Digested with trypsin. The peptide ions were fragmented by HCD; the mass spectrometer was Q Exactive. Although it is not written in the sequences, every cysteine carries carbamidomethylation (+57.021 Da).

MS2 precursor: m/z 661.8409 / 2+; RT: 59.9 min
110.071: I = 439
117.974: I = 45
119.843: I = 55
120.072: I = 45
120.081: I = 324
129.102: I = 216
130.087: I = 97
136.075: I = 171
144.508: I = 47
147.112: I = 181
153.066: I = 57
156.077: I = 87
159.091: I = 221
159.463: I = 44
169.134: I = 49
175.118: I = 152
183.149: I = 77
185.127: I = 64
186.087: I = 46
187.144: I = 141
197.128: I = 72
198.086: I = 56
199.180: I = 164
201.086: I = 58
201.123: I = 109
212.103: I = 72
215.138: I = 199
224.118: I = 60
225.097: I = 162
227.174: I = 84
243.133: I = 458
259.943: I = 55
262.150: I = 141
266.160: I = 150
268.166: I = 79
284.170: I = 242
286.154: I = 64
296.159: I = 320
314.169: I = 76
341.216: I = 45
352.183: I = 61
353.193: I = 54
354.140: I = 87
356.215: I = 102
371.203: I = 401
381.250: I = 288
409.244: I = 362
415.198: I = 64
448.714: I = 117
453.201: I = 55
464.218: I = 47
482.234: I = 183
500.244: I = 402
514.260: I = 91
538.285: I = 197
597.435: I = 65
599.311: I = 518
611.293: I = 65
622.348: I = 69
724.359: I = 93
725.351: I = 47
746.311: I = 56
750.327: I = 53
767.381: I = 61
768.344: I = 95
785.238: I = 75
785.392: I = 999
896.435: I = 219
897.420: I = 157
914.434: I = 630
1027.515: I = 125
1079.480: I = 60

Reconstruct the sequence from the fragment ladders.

With m/z 661.8409 and charge 2+, the precursor has a neutral mass of 1321.667 Da.

Series: y; read from: C-terminus; start: water plus a proton (19.018):
y1 147.112: +128.094 = K
y2 284.170: +137.058 = H
y3 371.203: +87.033 = S
y4 500.244: +129.041 = E
y5 599.311: +99.067 = V
y6 785.392: +186.081 = W
y7 914.434: +129.042 = E
y8 1027.515: +113.081 = L/I
Last y ion to MH+: 295.16 = a stretch that the mass alone does not identify

b ladder as read from the N-terminus, with a proton (1.007) as the base:
b? 296.159: +295.152 = a stretch that the mass alone does not identify
b? 409.244: +113.085 = L/I
b? 538.285: +129.041 = E
b? 724.359: +186.074 = W

Result: [gap 295.152]LEWVESHK, incomplete where a mass is shown. Read L as L or I.

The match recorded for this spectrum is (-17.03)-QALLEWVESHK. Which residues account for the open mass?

Gap 295.152 -> (-17.03)-QAL (295.153)
Its calculated mass is 1321.667 Da, and the precursor gives 1321.667.

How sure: 0.99
Peak assignments:
147.11 → y1+
284.17 → y2+
371.20 → y3+
500.24 → y4+
599.31 → y5+
785.39 → y6+
914.43 → y7+
1027.52 → y8+
514.26 → y8++
296.16 → b3+
409.24 → b4+
538.29 → b5+
724.36 → b6+
129.10 → y1-H2O+
130.09 → y1-NH3+
266.16 → y2-H2O+
353.19 → y3-H2O+
482.23 → y4-H2O+
767.38 → y6-H2O+
448.71 → y7-H2O++
268.17 → a3+
381.25 → a4+
185.13 → internal AL
199.18 → internal LL-CO
215.14 → internal LE-CO
225.10 → internal SH
227.17 → internal LL
243.13 → internal LE
286.15 → internal WV
354.14 → internal ESH
356.22 → internal LLE
415.20 → internal EWV
110.07 → immonium H
159.09 → immonium W